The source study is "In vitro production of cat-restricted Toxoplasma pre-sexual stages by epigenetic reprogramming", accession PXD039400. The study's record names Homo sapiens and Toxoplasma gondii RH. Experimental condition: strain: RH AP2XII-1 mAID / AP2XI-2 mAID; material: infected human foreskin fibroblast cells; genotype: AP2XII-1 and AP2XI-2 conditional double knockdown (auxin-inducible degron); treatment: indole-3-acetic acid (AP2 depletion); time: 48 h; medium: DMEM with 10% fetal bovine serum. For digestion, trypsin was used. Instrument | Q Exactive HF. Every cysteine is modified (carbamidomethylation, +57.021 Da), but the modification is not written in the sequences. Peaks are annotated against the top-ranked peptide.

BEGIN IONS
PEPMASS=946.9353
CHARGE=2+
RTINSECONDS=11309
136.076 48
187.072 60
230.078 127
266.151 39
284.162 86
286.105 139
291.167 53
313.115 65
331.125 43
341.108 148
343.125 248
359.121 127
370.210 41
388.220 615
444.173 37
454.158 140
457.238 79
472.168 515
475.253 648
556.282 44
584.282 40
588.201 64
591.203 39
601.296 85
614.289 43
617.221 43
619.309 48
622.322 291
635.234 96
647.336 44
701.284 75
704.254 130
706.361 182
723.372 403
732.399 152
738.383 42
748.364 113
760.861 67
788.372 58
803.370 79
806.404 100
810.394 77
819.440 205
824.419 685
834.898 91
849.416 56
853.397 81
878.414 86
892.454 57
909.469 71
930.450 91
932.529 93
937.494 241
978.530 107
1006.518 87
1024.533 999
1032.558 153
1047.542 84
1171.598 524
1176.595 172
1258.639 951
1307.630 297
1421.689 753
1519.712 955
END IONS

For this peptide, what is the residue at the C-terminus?
Lysine [K].

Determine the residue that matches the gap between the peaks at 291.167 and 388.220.
A gap of 97.053 fits proline (P), residue mass 97.053.

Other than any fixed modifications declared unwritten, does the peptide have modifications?
Yes. On the peptide: acetylation on the N-terminus.

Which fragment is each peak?
y10	1024.533
y12	1258.639
y13	1421.689
y8	824.419
y5	475.253
y4	388.220
y11	1171.598
b5	472.168
y7	723.372
y6	622.322
b4	343.125
y9	937.494
b5-H2O	454.158
b3	286.105
b7-H2O	704.254
int(GDGE)	359.121
int(GDG)	230.078
y8-H2O	806.404
b6	635.234
y10-H2O	1006.518
y5-H2O	457.238
int(GE)	187.072
y3	291.167
imm. Y	136.076
b6-H2O	617.221
y4-H2O	370.210
a5	444.173

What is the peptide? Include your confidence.
(ac)-AGDGEYSFSLTTFSPSGK - confident, 99%

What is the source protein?
Proteasome subunit alpha type-2 (BN1205_034070, B9PSG2, Toxoplasma gondii), residues 2 to 19.

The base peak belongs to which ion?
The ion y10 accounts for m/z 1024.533: the last 10 residues (SLTTFSPSGK), charge 1+.

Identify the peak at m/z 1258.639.
The peak at m/z 1258.639 is the ion y12, which here means the last 12 residues (SFSLTTFSPSGK), charge 1+.

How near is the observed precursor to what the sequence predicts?
The calculated m/z comes out at 946.9311, for an error of +4.5 ppm.